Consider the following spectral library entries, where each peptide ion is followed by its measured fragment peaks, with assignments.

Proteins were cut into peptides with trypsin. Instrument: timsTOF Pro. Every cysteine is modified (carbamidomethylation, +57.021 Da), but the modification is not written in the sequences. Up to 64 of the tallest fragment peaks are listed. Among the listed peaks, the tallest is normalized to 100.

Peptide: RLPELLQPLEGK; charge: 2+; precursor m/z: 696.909
```text
245.135|5
286.078|5
297.158|9
315.163|13 "y3-H2O"
333.172|17 "y3"
340.180|18
354.138|6
362.238|7
377.177|5
411.762|6
415.217|7
425.272|6
425.759|5 "b7++"
426.259|6
431.181|11
439.224|7
450.329|6
468.300|6
471.284|6
475.786|6
496.283|26 "b4"
519.276|5
543.309|65 "y5"
562.317|7 "y10++"
568.755|5
572.657|7
583.773|9
609.365|21 "b5"
623.863|6 "b11++"
654.339|6 "y6-NH3"
654.364|6
655.335|7
668.398|5
672.367|9
680.273|5
682.810|8
688.390|6 "precursor-NH3++"
688.645|7
688.894|15
688.913|7
689.361|6
699.745|5
699.800|7
700.163|5
701.208|6
705.415|5 "b6-NH3"
722.447|42 "b6"
768.684|8
788.392|6
809.368|8
822.516|13 "a7"
823.506|10
824.521|6
826.391|7
850.503|100 "b7"
852.307|6
958.545|5
1032.662|5
1033.648|14
1060.635|22 "b9"
1061.625|8
1062.649|6
1189.687|8 "b10"
1190.687|17
```
Est. probability: 99%

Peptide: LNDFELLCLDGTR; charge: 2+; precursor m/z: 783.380
```text
216.529|5
298.197|5
333.180|7 "y3"
343.159|21 "b3"
375.197|20
376.206|8
406.188|5
446.269|6
448.199|6
448.214|6 "y4"
462.236|10
470.258|6
473.202|6 "b4-NH3"
489.158|6
506.188|12
554.796|5
561.293|24 "y5"
572.741|6
573.298|5
574.296|6
589.251|5
594.315|5
602.236|15 "b5-NH3"
618.307|6
619.263|36 "b5"
620.274|7
629.305|5
630.314|5
643.263|6
649.375|6
670.854|5
671.856|8
679.878|7
688.332|6
704.358|9 "a6"
715.321|9 "b6-NH3"
721.322|100 "y6"
728.401|9
728.901|20
732.348|34 "b6"
733.362|9
744.253|5
761.866|6
770.383|5
775.852|5
785.362|12
834.404|65 "y7"
835.397|19
836.418|6
837.411|7
839.377|8
846.442|5
854.418|7
916.983|5
947.494|31 "y8"
948.492|36 "y8 M+1"
1004.090|6
1076.526|30 "y9"
1076.555|5
1148.583|7
1165.578|12
1223.594|6 "y10"
1225.601|5
1339.633|9
```
Est. probability: 99%